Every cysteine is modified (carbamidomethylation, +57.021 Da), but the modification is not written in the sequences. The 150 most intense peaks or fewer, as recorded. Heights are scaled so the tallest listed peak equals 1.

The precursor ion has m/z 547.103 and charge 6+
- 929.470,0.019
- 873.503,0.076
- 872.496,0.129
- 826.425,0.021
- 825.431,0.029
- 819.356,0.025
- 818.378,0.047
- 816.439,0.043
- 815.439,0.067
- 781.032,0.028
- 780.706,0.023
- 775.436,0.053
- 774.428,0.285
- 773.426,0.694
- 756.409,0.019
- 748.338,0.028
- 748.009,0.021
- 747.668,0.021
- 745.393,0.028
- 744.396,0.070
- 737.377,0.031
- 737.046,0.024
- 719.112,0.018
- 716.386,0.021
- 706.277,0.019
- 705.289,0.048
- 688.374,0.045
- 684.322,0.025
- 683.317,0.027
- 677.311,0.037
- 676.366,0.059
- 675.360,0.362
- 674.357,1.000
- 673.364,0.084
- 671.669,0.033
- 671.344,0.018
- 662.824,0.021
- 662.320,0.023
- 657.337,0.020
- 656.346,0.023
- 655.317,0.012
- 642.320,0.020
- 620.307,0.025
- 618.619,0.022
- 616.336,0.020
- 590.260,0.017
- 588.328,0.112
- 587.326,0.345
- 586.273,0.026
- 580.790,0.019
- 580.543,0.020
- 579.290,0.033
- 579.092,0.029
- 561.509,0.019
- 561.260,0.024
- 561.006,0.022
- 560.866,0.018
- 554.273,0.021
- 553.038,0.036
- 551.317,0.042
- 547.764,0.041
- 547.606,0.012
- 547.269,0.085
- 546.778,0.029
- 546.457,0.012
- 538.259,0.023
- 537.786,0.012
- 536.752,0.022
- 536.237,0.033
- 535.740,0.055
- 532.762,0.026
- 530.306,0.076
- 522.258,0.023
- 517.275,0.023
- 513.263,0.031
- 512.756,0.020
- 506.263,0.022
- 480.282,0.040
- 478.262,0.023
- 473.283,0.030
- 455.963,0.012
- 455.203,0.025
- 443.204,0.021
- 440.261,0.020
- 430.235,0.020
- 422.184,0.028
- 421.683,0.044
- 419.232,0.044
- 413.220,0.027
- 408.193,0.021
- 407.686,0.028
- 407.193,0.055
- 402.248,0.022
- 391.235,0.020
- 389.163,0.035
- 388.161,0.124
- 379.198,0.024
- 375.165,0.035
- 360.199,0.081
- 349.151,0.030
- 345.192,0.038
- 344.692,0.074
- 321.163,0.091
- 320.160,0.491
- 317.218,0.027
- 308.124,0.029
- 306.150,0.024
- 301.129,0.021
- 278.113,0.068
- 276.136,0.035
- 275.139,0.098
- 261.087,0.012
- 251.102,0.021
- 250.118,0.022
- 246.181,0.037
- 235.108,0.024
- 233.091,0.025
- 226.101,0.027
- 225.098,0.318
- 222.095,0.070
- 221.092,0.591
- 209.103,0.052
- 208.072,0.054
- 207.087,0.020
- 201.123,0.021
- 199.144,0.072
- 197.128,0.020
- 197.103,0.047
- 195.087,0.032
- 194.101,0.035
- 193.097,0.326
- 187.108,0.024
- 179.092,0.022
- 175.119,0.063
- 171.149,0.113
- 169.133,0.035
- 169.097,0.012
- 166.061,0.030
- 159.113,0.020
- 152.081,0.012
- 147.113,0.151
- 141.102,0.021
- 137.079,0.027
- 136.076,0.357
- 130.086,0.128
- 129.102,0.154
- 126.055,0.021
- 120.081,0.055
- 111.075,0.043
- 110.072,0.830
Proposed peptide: SHYPGYHVEPVSHGYHAAHNVIHHAYAVK (0.99)
Modified residues: none | Elemental formula: C151H209N45O39 | Matched intensity: 29% | Neutral mass: 3276.574 Da
Labelled peaks: 110.07 = immonium H | 111.08 = immonium H M+1 | 129.10 = y1-H2O | 130.09 = y1-NH3 | 136.08 = immonium Y | 137.08 = immonium Y M+1 | 147.11 = y1 | 159.11 = y3(2+) | 197.10 = a2 | 207.09 = b2-H2O | 225.10 = b2 | 226.10 = b2 M+1 | 246.18 = y2 | 317.22 = y3 | 344.69 = y6(2+) | 345.19 = y6(2+) M+1 | 388.16 = b3 | 389.16 = b3 M+1 | 413.22 = y7(2+) | 421.68 = b7(2+) | 422.18 = b7(2+) M+1 | 430.24 = y11(3+) | 443.20 = internal-YHAA | 455.20 = internal-HYPG | 480.28 = y4 | 535.74 = b9(2+) | 536.24 = b9(2+) M+1 | 551.32 = y5 | 554.27 = internal-PGYHV | 642.32 = y17(3+) | 671.34 = y18(3+) | 677.31 = b12(2+) | 683.32 = internal-PGYHVE | 688.37 = y6 | 705.29 = b6 | 747.67 = b20(3+) | 748.01 = b20(3+) M+1 | 748.34 = b20(3+) M+2 | 780.71 = b21(3+) | 818.38 = b22(3+) | 825.43 = y7

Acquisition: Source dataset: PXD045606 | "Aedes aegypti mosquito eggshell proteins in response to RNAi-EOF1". The sample comes from Aedes aegypti aegypti. Aedes aegypti females were injected with dsRNA against eggshell organizing factor 1 (EOF1) or a firefly luciferase control, then blood fed. Eggshells from mature follicles were isolated and their proteins compared by proteomics to find proteins changed by EOF1 knockdown. Digest: trypsin. MS used: Q Exactive Plus.